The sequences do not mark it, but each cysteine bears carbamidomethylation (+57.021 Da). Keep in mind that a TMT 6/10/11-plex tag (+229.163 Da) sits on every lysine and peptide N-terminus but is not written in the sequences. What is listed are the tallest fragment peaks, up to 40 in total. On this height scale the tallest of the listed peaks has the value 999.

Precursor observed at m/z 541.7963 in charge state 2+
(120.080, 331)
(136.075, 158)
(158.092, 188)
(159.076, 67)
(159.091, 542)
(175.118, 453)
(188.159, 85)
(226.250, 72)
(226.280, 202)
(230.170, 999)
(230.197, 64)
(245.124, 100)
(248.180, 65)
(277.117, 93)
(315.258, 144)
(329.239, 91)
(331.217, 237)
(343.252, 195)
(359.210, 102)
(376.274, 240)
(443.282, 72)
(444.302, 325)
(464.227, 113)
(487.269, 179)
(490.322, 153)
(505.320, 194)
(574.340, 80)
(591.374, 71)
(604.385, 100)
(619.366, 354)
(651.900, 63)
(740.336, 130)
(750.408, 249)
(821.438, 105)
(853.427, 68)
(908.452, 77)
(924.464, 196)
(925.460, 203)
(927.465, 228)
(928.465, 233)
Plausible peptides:
* LFEMASR: 0.95
PTMs: only the fixed ones; Formula: C45[13C]4H80N11[15N]O13S; Monoisotopic mass: 1081.5793 Da; Precursor mass error: -1.2 ppm; Explained intensity: 47%; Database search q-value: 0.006; Source protein: Ribosomal RNA processing protein 1 homolog A (RRP1, P56182); Protein positions: 307-313; Species: Homo sapiens; Precursor neutral mass: 1081.578 Da; Order taken from the database: none
Identified fragments: y1 (175.118), y4 (464.227), y6 (740.336), b1 (343.252), b2 (490.322), b3 (619.366), b4 (750.408), b5 (821.438), y1-NH3 (158.092), y2-NH3 (245.124), a1 (315.258), a3 (591.374), imm F (120.080), whole tag (230.170)

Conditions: Sample source (organism): Homo sapiens. Experimental condition: strain: SaOS-2; material: osteosarcoma cells; tmt mix: MST4 overexpression and empty vector control, three replicates each. The proteins underwent trypsin digestion. The instrument was Orbitrap Fusion, and the fragmentation method was HCD.